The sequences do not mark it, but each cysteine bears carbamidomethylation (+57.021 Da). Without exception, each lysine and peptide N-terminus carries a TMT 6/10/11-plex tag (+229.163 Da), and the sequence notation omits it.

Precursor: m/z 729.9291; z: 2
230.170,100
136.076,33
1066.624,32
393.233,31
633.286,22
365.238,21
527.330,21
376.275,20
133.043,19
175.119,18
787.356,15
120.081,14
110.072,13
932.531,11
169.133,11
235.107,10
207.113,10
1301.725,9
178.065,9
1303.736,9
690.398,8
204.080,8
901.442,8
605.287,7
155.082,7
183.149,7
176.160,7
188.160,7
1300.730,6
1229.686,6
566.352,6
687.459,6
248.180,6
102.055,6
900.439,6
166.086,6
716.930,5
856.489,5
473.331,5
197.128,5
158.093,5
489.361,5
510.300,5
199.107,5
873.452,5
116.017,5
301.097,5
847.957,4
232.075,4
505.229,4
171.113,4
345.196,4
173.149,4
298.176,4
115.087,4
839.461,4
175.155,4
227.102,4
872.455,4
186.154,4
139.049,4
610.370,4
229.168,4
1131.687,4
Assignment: YPLSIEPVGVR, probability 0.99
Formula: C65[13C]4H112N15[15N]O18 | Theoretical neutral mass: 1457.8445 Da | Bond coverage: 5 of 10 | Order not fixed by the main ion series: P2-L3, I5-E6, P7-V10
Assigned peaks: y1 175.119, y5 527.330, y8 856.489, y10 1066.624, b1 393.233, b4 690.398, b6 932.531, y1-NH3 158.093, y5-NH3 510.300, y8-NH3 839.461, a1 365.238, internal PLS 298.176, imm(E) 102.055, imm(Y) 136.076, cleaved tag 230.170

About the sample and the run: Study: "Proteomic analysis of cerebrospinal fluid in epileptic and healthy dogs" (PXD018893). The biological material was derived from Canis lupus familiaris. Sample conditions: material: cerebrospinal fluid. Proteolysis: trypsin. Source instrument: Q Exactive Plus.